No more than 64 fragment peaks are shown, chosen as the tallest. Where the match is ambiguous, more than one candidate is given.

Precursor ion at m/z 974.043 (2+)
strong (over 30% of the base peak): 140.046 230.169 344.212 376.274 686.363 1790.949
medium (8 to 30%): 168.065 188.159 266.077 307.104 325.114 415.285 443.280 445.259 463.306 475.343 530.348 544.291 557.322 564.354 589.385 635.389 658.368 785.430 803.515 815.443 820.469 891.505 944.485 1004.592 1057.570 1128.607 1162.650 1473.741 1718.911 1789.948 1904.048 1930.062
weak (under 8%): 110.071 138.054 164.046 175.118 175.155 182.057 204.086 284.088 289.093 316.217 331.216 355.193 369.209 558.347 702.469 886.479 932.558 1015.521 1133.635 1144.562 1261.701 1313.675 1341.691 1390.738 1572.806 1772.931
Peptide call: [TMT6plex]-NVNEVTEETLNVK[TMT6plex] 0.99
Mods: a TMT 6/10/11-plex tag on the N-terminus and a TMT 6/10/11-plex tag on K13 | Molecular formula: C78[13C]8H145N19[15N]2O29 | Calculated mass: 1946.0726 Da | Explained intensity: 45% | Bond coverage: 12 of 12 | Precursor neutral mass: 1946.071 Da | Stretches of unproven order: none
Marked peaks: 376.274 y1; 475.343 y2; 589.385 y3; 702.469 y4; 803.515 y5; 932.558 y6; 1162.650 y8; 344.212 b1; 443.280 b2; 557.322 b3; 686.363 b4; 785.430 b5; 886.479 b6; 1015.521 b7; 1144.562 b8; 316.217 a1; 415.285 a2; 658.368 a4; 230.169 tag ion

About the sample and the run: The origin of the sample is Nematostella vectensis. The peptides result from digestion with trypsin. The peptides were measured on Q Exactive.